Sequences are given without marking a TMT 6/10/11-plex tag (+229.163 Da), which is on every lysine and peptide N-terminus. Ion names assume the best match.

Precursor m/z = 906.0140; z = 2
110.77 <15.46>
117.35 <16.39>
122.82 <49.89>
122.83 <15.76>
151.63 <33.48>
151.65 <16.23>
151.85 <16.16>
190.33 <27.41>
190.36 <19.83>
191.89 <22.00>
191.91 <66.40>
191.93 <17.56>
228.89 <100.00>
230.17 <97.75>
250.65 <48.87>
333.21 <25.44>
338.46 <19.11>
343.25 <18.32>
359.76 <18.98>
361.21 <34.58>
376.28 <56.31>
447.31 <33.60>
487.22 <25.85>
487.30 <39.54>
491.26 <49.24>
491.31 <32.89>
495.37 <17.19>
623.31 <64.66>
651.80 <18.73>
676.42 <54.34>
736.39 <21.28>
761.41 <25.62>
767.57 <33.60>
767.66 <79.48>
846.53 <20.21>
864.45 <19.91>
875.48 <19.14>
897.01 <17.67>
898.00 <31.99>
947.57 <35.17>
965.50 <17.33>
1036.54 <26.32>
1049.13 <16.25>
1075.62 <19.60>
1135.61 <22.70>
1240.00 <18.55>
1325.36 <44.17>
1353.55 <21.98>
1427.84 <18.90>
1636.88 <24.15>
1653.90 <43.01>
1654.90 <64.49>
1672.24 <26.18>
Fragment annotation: cleaved tag (230.17) | a1+ (333.21) | b1+ (361.21) | y1+ (376.28) | y2+ (447.31) | b3+ (623.31) | y4+ (676.42) | b4+ (736.39) | y6+ (846.53) | b5+ (864.45) | precursor-H2O++ (897.01) | y7+ (947.57) | b6+ (965.50) | b7+ (1036.54) | y8+ (1075.62) | b8+ (1135.61)
Ranking:
1) MFDLQTAVTQAK (0.99)
PTMs: only the fixed ones | Mass error: +3.9 ppm | Matched intensity: 33% | Bond coverage: 9 of 11 | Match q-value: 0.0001 | Order not shown by the fragments: F2-D3, T9-Q10

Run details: The sample was sourced from Lacticaseibacillus rhamnosus. The sample: strain: BS-Pro-8 (KCTC 15876BP); material: bacterial vesicles (extracellular vesicles and cell-derived vesicles, pooled); method: TMT 6-plex, nano-LC C18, Orbitrap Exploris 480; tmt channels: extracellular vesicles and cell-derived vesicles. Digestion enzyme: trypsin. The spectra were recorded with HCD fragmentation.